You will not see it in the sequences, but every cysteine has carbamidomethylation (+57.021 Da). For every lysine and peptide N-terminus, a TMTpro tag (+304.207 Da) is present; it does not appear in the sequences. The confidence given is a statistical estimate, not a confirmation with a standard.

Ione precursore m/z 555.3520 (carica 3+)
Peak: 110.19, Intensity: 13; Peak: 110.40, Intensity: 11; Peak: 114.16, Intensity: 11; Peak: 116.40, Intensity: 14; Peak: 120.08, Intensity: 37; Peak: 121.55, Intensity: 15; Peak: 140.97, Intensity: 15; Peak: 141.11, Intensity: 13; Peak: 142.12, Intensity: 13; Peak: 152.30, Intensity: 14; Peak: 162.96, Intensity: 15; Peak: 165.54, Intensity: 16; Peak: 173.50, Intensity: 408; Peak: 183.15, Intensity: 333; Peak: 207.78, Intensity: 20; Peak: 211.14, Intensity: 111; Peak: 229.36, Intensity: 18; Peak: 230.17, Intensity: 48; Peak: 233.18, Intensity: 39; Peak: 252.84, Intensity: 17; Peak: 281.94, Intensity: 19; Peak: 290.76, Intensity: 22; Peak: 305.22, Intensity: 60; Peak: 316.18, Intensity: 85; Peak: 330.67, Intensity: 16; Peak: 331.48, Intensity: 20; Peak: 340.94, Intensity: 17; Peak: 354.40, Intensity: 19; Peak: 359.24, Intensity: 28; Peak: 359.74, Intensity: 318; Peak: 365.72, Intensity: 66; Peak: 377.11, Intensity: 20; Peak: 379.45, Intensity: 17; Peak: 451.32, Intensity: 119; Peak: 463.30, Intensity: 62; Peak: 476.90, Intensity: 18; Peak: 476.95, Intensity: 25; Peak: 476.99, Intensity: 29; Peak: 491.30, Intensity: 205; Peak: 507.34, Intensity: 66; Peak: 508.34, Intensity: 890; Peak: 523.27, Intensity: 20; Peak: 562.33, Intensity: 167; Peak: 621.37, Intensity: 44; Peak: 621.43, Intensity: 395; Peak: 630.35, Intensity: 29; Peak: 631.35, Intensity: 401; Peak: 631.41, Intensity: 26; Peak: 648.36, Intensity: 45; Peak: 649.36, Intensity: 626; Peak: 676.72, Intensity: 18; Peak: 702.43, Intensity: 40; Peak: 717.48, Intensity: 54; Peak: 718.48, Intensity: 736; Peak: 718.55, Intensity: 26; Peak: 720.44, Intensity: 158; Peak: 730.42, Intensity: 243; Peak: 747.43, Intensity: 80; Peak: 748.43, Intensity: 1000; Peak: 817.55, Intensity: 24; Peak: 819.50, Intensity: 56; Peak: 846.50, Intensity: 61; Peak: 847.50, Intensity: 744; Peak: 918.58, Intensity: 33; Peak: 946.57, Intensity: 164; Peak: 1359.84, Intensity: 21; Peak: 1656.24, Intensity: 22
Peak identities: 451.32 y1, 508.34 y2, 621.43 y3, 718.48 y4, 359.74 y4++, 817.55 y5, 491.30 b1, 562.33 b2, 649.36 b3, 748.43 b4, 847.50 b5, 946.57 b6, 631.35 b3-H2O, 730.42 b4-H2O, 463.30 a1, 621.37 a3, 720.44 a4, 819.50 a5, 918.58 a6, 183.15 PL-CO internal, 211.14 PL internal, 305.22 tag ion
Peptide call: WASVVVPLGK
Assignment confidence: almost certain, 99%
Could also be: nothing close
Formula: C67[13C]14H132N14[15N]4O18 | Error: +1.4 ppm | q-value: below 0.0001 | Order not shown by the fragments: none

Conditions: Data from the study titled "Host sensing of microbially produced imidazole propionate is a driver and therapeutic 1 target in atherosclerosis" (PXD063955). Origin (species): Mus musculus. The peptides come from proteins digested with trypsin. For these measurements the instrument was Orbitrap Fusion and fragmentation was done by HCD.